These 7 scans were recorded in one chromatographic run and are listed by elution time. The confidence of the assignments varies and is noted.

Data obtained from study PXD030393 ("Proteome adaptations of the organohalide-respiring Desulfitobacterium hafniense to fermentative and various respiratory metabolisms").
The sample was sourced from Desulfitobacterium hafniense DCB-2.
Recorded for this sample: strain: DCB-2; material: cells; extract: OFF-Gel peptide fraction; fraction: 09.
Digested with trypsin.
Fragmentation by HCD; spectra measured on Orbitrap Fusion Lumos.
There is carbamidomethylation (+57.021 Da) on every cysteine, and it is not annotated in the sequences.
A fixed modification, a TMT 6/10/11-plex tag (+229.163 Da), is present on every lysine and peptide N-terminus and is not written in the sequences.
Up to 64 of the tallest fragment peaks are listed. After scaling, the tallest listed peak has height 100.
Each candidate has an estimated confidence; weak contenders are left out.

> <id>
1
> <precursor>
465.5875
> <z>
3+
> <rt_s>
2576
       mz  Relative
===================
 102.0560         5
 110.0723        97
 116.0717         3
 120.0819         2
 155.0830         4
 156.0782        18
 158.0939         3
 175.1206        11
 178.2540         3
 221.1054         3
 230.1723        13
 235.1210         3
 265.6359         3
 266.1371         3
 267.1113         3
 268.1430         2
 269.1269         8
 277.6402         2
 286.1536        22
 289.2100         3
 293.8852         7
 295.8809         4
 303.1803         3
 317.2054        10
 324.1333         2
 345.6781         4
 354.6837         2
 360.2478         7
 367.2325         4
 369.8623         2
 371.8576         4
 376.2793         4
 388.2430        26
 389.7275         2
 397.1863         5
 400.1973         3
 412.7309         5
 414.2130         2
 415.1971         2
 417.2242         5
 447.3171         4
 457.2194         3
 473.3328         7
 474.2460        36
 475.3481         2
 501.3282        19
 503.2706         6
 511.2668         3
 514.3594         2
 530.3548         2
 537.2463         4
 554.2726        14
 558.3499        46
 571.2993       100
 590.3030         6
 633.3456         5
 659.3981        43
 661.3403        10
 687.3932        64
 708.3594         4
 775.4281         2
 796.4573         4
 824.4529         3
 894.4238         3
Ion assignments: y1 +R 175.1206, y2 +Q 303.1803, y3 +N 417.2242, y4 +G 474.2460, y5 +P 571.2993, y5(2+) 286.1536, y6 +H 708.3594, y6(2+) 354.6837, y8 +GE 894.4238, b1 +S 317.2054, b2 +A 388.2430, b3 +L 501.3282, b4 +G 558.3499, b5 +E 687.3932, b6 +H 824.4529, b6(2+) 412.7309, y1-17 158.0939, y3-17 400.1973, y4-17 457.2194, y5-17 554.2726, y5-17(2+) 277.6402, a1 289.2100, a2 360.2478, a3 473.3328, a4 530.3548, a5 659.3981, a6 796.4573, internal-PG 155.0830, internal-HP 235.1210, internal-EH 267.1113, internal-PGN 269.1269, internal-GEH 324.1333, internal-PGNQ 397.1863, imm E 102.0560, imm H 110.0723, intact tag 230.1723
Candidates:
* SALGEHPGNQR (prob. 0.99)
Modifications: only the fixed ones
Bond coverage: 10 of 10
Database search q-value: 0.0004
Peptide ends: one end was not made by the enzyme

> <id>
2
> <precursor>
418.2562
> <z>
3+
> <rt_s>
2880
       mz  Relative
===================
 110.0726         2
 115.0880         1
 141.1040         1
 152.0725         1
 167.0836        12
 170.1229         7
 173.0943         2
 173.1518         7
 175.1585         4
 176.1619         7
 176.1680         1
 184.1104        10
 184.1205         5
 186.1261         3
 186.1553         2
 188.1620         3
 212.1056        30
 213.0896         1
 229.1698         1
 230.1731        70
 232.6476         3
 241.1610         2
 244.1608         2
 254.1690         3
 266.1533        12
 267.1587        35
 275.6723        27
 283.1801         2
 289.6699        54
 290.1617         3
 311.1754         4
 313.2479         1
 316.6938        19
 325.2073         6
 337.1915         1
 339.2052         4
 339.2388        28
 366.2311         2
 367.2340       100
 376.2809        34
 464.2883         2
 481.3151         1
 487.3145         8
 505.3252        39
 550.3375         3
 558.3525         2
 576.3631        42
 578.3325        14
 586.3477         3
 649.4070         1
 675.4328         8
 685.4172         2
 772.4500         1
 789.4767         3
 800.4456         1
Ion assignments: y1 +K 376.2809, y2 +E 505.3252, y3 +A 576.3631, y4 +V 675.4328, y5 +N 789.4767, b1 +H 367.2340, b1(2+) 184.1205, b2 +P 464.2883, b2(2+) 232.6476, b3 +N 578.3325, b3(2+) 289.6699, b4(2+) +V 339.2052, y2-18 487.3145, y2-18(2+) 244.1608, y3-18 558.3525, y5-17 772.4500, a1 339.2388, a3 550.3375, internal-PN-28 184.1104, internal-PN 212.1056, internal-PNV 311.1754, imm H 110.0726, intact tag 230.1731
Candidates:
* HPNVAEK (prob. 0.99)
Modifications: only the fixed ones
Bond coverage: 6 of 6
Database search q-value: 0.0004
Peptide ends: one end was not made by the enzyme

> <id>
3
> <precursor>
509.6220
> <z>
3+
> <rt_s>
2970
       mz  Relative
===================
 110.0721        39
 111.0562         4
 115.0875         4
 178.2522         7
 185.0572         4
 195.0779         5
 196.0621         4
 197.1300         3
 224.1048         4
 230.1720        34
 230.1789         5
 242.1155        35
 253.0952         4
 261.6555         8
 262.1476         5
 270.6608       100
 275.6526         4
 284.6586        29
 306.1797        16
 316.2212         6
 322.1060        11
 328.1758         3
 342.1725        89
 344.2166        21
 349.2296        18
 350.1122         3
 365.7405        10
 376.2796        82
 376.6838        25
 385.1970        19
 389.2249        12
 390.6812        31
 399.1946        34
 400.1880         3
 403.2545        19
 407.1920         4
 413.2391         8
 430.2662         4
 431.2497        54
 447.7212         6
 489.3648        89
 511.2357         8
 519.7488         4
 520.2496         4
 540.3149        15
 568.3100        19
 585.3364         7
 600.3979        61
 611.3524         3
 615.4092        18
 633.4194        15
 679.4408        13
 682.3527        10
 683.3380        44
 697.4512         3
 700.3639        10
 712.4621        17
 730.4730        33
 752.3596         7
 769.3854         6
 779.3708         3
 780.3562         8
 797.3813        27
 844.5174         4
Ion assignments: none made
Candidates: no confident match

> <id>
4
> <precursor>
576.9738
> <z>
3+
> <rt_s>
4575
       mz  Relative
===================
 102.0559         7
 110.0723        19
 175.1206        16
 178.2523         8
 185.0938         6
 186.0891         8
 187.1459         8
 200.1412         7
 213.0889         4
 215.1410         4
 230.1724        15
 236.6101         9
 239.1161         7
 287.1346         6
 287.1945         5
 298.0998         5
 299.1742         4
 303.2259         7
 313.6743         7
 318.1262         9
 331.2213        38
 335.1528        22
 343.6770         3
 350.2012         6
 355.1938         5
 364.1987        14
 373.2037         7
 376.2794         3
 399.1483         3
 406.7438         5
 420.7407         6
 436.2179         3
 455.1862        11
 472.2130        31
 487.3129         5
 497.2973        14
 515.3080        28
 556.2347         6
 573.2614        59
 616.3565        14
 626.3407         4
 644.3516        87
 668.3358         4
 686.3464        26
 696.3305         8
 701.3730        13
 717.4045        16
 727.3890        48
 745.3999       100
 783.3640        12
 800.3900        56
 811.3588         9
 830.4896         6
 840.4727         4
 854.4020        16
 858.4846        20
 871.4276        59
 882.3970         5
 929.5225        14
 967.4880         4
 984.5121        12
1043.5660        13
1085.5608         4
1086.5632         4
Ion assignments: y1 +R 175.1206, y2 +C 335.1528, y3 +H 472.2130, y3(2+) 236.6101, y4 +T 573.2614, y4(2+) 287.1346, y5 +L 686.3464, y5(2+) 343.6770, y6 +N 800.3900, y7 +A 871.4276, y7(2+) 436.2179, y8 +L 984.5121, y9 +T 1085.5608, b1 +T 331.2213, b3 +PS 515.3080, b4 +Q(deam) 644.3516, b5 +T 745.3999, b6 +L 858.4846, b7 +A 929.5225, b8 +N 1043.5660, y2-17 318.1262, y3-17 455.1862, y4-17 556.2347, y5-18 668.3358, y6-17 783.3640, y7-17 854.4020, y8-17 967.4880, b3-18 497.2973, b4-18 626.3407, b5-18 727.3890, b6-18 840.4727, a1 303.2259, a3 487.3129, a4 616.3565, a5 717.4045, a6 830.4896, internal-PS 185.0938, internal-AN 186.0891, internal-TL-28 187.1459, internal-TL 215.1410, internal-TH 239.1161, internal-HC 298.0998, internal-LAN 299.1742, internal-THC 399.1483, imm H 110.0723, intact tag 230.1724, y9 13C 1086.5632
Candidates:
* TPSQ(deam)TLANLTHCR (prob. 0.99)
Modifications: deamidation on Q4
Bond coverage: 11 of 12
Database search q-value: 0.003

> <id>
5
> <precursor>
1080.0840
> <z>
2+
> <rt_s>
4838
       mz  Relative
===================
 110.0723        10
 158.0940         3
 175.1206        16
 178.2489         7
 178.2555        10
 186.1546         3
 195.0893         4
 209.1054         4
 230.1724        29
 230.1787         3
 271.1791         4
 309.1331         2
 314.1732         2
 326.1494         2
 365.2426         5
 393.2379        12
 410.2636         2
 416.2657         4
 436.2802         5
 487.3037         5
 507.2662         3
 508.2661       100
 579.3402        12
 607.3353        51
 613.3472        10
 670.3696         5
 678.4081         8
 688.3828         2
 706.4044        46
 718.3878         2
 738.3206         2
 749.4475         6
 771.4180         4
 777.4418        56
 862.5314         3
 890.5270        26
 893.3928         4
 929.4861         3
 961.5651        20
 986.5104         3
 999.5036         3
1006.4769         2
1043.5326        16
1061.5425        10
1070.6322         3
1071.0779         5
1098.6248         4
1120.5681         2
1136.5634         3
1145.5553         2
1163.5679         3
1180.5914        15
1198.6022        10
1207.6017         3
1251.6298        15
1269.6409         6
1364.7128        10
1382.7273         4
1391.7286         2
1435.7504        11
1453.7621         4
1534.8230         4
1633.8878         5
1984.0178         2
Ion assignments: none made
Candidates: unassigned

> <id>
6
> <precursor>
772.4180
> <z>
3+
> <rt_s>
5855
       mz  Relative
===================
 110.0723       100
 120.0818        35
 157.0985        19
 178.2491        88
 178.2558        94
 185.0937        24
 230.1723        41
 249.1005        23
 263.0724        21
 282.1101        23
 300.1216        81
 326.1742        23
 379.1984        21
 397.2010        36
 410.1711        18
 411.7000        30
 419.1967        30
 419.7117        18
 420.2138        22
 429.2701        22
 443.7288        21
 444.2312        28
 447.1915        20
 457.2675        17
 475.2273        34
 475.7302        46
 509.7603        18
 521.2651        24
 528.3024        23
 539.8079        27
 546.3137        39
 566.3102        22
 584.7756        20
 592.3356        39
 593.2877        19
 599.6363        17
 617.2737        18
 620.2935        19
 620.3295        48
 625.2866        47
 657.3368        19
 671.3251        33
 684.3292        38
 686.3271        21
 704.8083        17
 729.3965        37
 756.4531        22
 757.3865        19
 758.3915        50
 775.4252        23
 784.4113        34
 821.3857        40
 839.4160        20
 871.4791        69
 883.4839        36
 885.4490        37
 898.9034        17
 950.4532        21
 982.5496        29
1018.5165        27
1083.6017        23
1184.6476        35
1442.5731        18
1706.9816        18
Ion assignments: y6 671.3251, y7 +I 784.4113, y8 +V 883.4839, y9 +V 982.5496, y10 +T 1083.6017, y11 +T 1184.6476, b3 +TQS 546.3137, b5 +PI 756.4531, b6 +D 871.4791, b7 +M(ox) 1018.5165, b3-18 528.3024, internal-PID 326.1742, imm H 110.0723, intact tag 230.1723
Candidates:
* TQSPIDM(ox)LTTVVIGNSHTR (prob. 0.99)
Modifications: oxidation on M7
Bond coverage: 10 of 18
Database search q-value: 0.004
Peptide ends: one end was not made by the enzyme

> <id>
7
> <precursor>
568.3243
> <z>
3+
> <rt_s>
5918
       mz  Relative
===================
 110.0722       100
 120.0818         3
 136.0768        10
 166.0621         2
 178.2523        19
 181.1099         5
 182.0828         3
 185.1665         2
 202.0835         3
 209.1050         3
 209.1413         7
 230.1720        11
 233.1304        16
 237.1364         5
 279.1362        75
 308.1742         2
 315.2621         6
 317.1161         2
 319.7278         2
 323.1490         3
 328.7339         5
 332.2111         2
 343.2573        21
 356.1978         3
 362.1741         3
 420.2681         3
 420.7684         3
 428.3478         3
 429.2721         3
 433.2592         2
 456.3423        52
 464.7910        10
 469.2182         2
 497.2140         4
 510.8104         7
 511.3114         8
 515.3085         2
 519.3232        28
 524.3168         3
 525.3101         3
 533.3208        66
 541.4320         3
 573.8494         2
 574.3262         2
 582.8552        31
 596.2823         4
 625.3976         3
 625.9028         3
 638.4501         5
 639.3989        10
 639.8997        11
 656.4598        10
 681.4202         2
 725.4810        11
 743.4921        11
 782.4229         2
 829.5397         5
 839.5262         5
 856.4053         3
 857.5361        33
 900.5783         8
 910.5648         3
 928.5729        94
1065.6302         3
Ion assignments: y1 +Y 182.0828, y2 +P 279.1362, b1 +L 343.2573, b2 +L 456.3423, b4 +IS 656.4598, b5 +S 743.4921, b6 +N 857.5361, b7 +A 928.5729, b8 +H 1065.6302, b8(2+) 533.3208, b9(2+) +V 582.8552, b10(2+) +I 639.3989, y3-64 362.1741, y5-64 574.3262, y7-64 782.4229, b4-18 638.4501, b5-18 725.4810, b6-18 839.5262, b7-18 910.5648, b8-18(2+) 524.3168, b9-18(2+) 573.8494, a1 315.2621, a2 428.3478, a3 541.4320, a6 829.5397, a7 900.5783, internal-AH-28 181.1099, internal-SN 202.0835, internal-AH 209.1050, internal-HV-28 209.1413, internal-HV 237.1364, internal-AHV 308.1742, internal-NAH 323.1490, imm H 110.0722, imm Y 136.0768, intact tag 230.1720, b10(2+) 13C 639.8997
Candidates:
* LLISSNAHVIM(ox)PY (prob. 0.99)
Modifications: oxidation on M11
Bond coverage: 11 of 12
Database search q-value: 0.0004
Peptide ends: one end was not made by the enzyme